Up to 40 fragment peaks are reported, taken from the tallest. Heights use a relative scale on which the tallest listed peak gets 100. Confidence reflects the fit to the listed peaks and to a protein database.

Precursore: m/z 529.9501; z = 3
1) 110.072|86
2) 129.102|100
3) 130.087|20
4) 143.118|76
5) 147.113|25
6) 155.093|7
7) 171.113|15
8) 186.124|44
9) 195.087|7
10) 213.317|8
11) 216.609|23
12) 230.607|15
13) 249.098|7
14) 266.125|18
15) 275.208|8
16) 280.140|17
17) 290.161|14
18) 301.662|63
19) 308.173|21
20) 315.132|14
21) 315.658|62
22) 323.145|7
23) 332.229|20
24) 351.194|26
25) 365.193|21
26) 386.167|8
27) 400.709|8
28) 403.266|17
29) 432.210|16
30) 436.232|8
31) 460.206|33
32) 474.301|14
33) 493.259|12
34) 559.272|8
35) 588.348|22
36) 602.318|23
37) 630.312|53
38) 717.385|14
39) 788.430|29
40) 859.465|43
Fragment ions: 110.072 (imm. H), 129.102 (y1-H2O), 130.087 (y1-NH3), 143.118 (a2), 147.113 (y1), 171.113 (b2), 186.124 (int. GK), 195.087 (int. GH), 266.125 (int. HQ), 275.208 (y2), 290.161 (b3-H2O), 308.173 (b3), 315.132 (int. AEN), 315.658 (b6++), 323.145 (int. HQG), 332.229 (y3), 365.193 (b7++), 386.167 (int. AAEN), 400.709 (b8++), 403.266 (y4), 436.232 (b4), 460.206 (int. HQGH), 474.301 (y5), 493.259 (b5), 588.348 (y6), 602.318 (a6), 630.312 (b6), 717.385 (y7), 788.430 (y8), 859.465 (y9)
Proposed sequence: AVHQGHVAAENAAGKK (0.99)
Molecular formula: C67H110N24O21 | Monoisotopic mass: 1586.8277 Da | Explained intensity: 81% | Bond coverage: 14 of 15 | Order not shown by the fragments: A1-V2

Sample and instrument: The sample was obtained from Hyphomicrobium sp. MC8b. The peptides result from digestion with trypsin. What were the spectra measured on? Q Exactive HF.